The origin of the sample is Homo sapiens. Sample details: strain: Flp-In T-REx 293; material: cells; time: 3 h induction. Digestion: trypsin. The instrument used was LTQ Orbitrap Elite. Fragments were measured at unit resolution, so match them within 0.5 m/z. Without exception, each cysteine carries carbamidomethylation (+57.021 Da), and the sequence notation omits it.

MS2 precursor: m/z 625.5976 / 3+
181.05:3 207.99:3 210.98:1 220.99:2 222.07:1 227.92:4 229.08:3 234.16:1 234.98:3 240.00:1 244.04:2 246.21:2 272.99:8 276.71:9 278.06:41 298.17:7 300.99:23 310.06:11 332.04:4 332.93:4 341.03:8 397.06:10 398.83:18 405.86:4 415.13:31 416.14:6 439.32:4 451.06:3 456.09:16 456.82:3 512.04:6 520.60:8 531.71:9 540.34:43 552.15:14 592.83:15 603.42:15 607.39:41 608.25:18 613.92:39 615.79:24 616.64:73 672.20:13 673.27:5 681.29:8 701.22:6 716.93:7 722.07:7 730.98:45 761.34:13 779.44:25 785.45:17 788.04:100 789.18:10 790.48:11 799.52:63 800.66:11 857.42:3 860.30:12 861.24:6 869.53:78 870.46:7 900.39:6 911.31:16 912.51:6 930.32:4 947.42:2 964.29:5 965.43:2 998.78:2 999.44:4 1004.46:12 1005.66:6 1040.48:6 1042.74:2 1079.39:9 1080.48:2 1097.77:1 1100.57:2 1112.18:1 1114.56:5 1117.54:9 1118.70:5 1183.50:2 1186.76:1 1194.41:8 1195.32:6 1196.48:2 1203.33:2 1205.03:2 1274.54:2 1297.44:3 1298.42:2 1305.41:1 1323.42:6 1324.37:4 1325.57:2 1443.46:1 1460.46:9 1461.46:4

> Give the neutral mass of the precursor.
The value is 1873.771 Da, the product of (m/z − 1.00728) and 3.

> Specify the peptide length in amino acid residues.
Residues: 15.

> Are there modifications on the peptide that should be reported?
Yes, it has a heavy SILAC label on R15.

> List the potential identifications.
HYNGEAYEDDEHHPR(+6)
Confidence: firm

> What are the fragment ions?
788.04 is y13++; 869.53 is y14++; 799.52 is b13++; 730.98 is y12++ or b12++; 540.34 is b9++; 278.06 is y2+; 415.13 is y3+; 300.99 is b2+; 398.83 is y6++; 456.09 is y7++; 911.31 is y7+; 552.15 is y4+; 672.20 is b6+; 860.30 is y14-H2O++; 790.48 is b13-H2O++; 397.06 is b3-H2O+ or y3-H2O+; 1460.46 is b12+ or y12+; 1079.39 is b9+; 276.71 is y4++; 1194.41 is b10+; 341.03 is y5++; 272.99 is a2+; 681.29 is y5+; 520.60 is y8++; 416.14 is y3+ M+1; 1040.48 is y8+; 1195.32 is b10+ M+1; 1323.42 is b11+; 912.51 is y7+ M+1; 673.27 is b6+ M+1; 964.29 is b8+; 1324.37 is b11+ M+1; 181.05 is y1+; 1080.48 is b9+ M+1; 1203.33 is y9+; 1274.54 is y10+; 965.43 is b8+ M+1

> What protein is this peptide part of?
DnaJ homolog subfamily A member 1 (DNAJA1, P31689), residues 375 to 389.

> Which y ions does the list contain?
y1, y2, y3, y4, y5, y6, y7, y8, y9, y10, y13 and y14.

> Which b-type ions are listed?
b2, b6, b8, b9, b10, b11 and b13.

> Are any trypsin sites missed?
The peptide contains none.